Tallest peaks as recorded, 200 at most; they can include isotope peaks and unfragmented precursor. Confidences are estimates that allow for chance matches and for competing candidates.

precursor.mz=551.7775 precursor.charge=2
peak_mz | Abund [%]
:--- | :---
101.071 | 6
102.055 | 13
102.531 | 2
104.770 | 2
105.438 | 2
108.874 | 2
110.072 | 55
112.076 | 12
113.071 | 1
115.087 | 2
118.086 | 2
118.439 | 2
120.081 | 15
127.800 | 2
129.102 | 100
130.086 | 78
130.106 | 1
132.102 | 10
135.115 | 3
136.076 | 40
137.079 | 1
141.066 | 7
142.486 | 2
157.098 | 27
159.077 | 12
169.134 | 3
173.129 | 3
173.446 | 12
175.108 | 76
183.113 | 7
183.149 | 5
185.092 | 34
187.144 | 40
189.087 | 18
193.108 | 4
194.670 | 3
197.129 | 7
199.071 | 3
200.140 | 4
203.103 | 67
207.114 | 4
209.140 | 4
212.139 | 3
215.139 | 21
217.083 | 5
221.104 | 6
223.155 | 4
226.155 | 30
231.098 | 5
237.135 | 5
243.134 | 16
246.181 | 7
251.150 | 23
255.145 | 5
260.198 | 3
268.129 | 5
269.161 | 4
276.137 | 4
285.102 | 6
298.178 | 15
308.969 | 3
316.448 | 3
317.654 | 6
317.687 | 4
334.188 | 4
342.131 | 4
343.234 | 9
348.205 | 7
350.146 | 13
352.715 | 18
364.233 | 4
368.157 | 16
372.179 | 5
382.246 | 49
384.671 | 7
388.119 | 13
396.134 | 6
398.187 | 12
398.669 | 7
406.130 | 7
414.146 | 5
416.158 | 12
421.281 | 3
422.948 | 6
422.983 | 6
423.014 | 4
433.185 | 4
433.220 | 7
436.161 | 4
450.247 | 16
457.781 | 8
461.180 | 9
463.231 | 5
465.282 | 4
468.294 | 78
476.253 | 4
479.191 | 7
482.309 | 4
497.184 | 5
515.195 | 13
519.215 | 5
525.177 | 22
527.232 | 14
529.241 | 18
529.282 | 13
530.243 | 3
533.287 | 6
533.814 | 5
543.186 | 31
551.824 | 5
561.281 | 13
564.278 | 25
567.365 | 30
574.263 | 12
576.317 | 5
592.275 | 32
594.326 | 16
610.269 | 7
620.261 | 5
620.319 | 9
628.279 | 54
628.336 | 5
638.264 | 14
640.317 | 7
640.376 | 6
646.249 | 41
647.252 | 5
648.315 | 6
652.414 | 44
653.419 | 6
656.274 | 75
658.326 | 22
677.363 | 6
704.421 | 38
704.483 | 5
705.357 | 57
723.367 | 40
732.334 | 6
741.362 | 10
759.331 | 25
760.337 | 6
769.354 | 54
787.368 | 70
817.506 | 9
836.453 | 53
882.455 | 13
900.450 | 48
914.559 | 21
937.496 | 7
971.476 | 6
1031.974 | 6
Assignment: TTIEEM[+15.9949]HLL
Estimated probability: 99%
Mods: oxidation on M6 | Theoretical neutral mass: 1101.5376 Da | Precursor error: +2.6 ppm | Matched intensity: 33% | Bond coverage: 6 of 8
Annotated peaks:
102.055	E immonium
110.072	H immonium
132.102	y1
175.108	a2
185.092	b2-H2O
203.103	b2
298.178	b3-H2O
364.233	y3-H2O
372.179	int(IEE)
382.246	y3
388.119	int(EEM[+15.9949]-H2O)
396.134	int(EM[+15.9949]H-H2O)
398.187	int(M[+15.9949]HL)
406.130	int(EEM[+15.9949])
414.146	int(EM[+15.9949]H)
465.282	y4-CH4SO
519.215	int(IEEM[+15.9949])
527.232	int(EM[+15.9949]HL)
529.282	y4
543.186	int(EEM[+15.9949]H)
594.326	y5-CH4SO
640.317	y5-H2O
658.326	y5
723.367	y6-CH4SO
769.354	y6-H2O
787.368	y6
836.453	y7-CH4SO
900.450	y7
937.496	y8-CH4SO
Further peaks fit a co-eluting peptide: TEHYDIPKV/2 at m/z 551.28, with y1 118.086, b2 231.098, y2 246.181, y3 343.234, b3 368.157, b5 646.249, b6 759.331

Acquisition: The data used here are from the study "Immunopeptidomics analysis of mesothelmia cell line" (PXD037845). The biological material was derived from Homo sapiens. The samples were not digested with a protease. Measured on Orbitrap Fusion.